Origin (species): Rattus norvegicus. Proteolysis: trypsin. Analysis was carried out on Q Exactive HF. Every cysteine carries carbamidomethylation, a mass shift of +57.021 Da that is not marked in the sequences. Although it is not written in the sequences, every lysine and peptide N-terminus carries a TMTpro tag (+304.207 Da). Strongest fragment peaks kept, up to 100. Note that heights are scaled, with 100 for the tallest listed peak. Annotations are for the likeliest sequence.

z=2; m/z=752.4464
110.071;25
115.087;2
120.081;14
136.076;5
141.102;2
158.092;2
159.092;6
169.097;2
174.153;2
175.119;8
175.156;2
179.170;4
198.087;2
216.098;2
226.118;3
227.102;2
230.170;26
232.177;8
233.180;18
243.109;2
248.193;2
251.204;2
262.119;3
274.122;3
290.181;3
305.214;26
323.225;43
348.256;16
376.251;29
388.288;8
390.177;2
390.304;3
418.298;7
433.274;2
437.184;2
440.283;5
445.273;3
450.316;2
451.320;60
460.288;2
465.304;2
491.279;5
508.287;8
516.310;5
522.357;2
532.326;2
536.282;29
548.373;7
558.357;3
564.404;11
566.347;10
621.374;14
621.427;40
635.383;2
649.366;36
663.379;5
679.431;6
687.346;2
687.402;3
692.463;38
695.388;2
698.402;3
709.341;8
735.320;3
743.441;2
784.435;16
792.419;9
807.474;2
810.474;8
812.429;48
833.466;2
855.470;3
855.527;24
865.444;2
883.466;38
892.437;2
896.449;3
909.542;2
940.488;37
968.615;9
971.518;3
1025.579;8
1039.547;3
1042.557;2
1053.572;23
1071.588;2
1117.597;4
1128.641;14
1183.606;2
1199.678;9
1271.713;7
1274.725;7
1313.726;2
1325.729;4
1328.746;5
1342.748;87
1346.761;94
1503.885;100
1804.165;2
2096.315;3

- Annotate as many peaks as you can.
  [(451.320, "y1 +K"), (564.404, "y2 +I"), (621.427, "y3 +G"), (692.463, "y4 +A"), (855.527, "y5 +Y"), (968.615, "y6 +L"), (1128.641, "y7 +C"), (376.251, "b1 +A"), (536.282, "b2 +C"), (649.366, "b3 +L"), (812.429, "b4 +Y"), (883.466, "b5 +A"), (940.488, "b6 +G"), (1053.572, "b7 +I"), (348.256, "a1"), (508.287, "a2"), (621.374, "a3"), (784.435, "a4"), (855.470, "a5"), (1025.579, "a7"), (743.441, "precursor-H2O(2+)"), (1503.885, "precursor"), (274.122, "int CL"), (437.184, "int CLY"), (136.076, "Y immonium"), (305.214, "cleaved tag")]

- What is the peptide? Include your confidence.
  ACLYAGIK
Posterior probability: 0.99
Close rivals: -

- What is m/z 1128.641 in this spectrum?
  The peak at m/z 1128.641 is y7: the last 7 residues (CLYAGIK), charge 1+.

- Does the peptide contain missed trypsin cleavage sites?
  No site was missed.